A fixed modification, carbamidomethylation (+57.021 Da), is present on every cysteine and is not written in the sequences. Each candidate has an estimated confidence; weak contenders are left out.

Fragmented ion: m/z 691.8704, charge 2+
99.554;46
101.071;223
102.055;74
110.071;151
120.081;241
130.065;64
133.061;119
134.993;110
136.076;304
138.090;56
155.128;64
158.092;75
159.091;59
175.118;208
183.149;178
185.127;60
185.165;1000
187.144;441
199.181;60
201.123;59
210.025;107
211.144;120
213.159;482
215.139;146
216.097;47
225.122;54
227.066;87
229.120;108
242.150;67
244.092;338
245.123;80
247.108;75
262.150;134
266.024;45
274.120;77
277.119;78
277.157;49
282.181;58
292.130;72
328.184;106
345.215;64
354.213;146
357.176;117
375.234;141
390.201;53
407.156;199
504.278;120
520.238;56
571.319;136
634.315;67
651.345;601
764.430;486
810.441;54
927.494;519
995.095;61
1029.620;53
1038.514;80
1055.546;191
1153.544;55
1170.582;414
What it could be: {"VLDQYIFELSR": 0.99}
Modifications: none | Precursor mass error: +1.5 ppm | Backbone bonds with an ion: 9 of 10 | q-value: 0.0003 | Taxon: Bos taurus
Ion assignments: 175.118 -> y1 | 262.150 -> y2 | 375.234 -> y3 | 504.278 -> y4 | 651.345 -> y5 | 764.430 -> y6 | 927.494 -> y7 | 1055.546 -> y8 | 1170.582 -> y9 | 213.159 -> b2 | 328.184 -> b3 | 158.092 -> y1-17 | 245.123 -> y2-17 | 634.315 -> y5-17 | 1038.514 -> y8-17 | 1153.544 -> y9-17 | 185.165 -> a2 | 201.123 -> LS internal | 216.097 -> DQ-28 internal | 229.120 -> LD internal | 244.092 -> DQ internal | 277.119 -> FE internal | 277.157 -> YI internal | 292.130 -> QY internal | 357.176 -> LDQ internal | 390.201 -> IFE internal | 407.156 -> DQY internal | 520.238 -> LDQY internal | 101.071 -> imm. Q | 102.055 -> imm. E | 120.081 -> imm. F | 136.076 -> imm. Y

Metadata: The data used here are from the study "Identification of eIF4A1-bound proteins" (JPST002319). Organism(s): Homo sapiens. Recorded for this sample: strain: HEK293; material: cells; extract: streptavidin pulldown; silac mix: light naive cells vs heavy SBP-tagged eIF4A1-expressing cells. The digest was prepared with trypsin. Instrument | Q Exactive.